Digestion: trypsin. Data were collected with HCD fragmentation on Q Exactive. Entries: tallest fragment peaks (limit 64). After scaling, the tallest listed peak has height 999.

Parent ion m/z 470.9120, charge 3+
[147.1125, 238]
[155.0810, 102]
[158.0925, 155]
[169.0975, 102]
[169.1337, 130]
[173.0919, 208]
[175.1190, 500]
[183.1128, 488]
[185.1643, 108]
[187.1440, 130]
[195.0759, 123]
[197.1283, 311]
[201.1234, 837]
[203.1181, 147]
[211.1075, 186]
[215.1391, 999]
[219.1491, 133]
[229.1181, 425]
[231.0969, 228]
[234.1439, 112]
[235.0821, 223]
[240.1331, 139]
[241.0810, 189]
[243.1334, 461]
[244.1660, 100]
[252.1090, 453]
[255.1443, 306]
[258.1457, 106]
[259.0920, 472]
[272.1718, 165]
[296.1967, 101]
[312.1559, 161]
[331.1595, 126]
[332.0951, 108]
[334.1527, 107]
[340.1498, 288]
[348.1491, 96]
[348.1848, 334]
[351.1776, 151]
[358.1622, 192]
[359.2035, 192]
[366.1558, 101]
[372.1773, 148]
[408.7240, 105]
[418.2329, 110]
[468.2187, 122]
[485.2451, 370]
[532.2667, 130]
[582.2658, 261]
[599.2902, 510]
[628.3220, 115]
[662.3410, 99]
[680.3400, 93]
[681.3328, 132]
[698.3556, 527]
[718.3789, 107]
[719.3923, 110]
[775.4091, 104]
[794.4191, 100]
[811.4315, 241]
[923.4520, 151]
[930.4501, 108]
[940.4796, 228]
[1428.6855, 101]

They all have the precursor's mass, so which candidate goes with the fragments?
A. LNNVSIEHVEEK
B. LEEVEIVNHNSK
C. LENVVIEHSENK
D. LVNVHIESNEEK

B

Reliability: 0.99
What each peak is:
y1 +K	147.1125
y2 +S	234.1439
y3 +N	348.1848
y4 +H	485.2451
y5 +N	599.2902
y6 +V	698.3556
y7 +I	811.4315
y8 +E	940.4796
b2 +LE	243.1334
b3 +E	372.1773
b9++	532.2667
y3-NH3	331.1595
y4-NH3	468.2187
y6-H2O	680.3400
y6-NH3	681.3328
y8-NH3	923.4520
b7-H2O	794.4191
a2	215.1391
EEV-H2O internal	340.1498
VNH internal	351.1776
EEV internal	358.1622